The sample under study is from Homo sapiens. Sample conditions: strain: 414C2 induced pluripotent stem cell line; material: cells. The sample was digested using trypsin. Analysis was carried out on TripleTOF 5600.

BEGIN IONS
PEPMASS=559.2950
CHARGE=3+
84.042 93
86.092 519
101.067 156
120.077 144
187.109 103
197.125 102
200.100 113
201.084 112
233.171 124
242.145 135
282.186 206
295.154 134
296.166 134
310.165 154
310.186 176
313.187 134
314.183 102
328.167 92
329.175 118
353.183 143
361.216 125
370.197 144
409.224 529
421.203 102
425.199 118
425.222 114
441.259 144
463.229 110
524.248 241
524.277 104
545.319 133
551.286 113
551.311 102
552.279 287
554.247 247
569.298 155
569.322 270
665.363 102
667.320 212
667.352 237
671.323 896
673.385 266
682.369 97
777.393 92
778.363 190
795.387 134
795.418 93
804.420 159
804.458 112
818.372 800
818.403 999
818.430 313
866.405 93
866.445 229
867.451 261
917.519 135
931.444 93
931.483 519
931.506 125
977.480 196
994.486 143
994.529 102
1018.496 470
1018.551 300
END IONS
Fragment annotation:
- b2, 200.100
- b3-NH3, 296.166
- b3, 313.187
- y3, 425.199
- b5-H2O, 551.286
- b5-NH3, 552.279
- y4, 554.247
- b5, 569.298
- b6-NH3, 665.363
- y5, 667.320
- y6-H2O, 777.393
- y6-NH3, 778.363
- y6, 795.387
- y7, 866.405
- y8, 994.486
Top hit: QALQQLQAQLEDYK
Match confidence: almost certain
Chemical formula: C73H118N20O25
Calculated mass: 1674.8577 Da
Error: +3.3 ppm
Matched intensity: 17%
Cleavages seen: 9 of 13
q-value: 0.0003
Species: Homo sapiens
Neutral mass: 1674.863 Da
Order not fixed by the main ion series: Q1-A2, D12-K14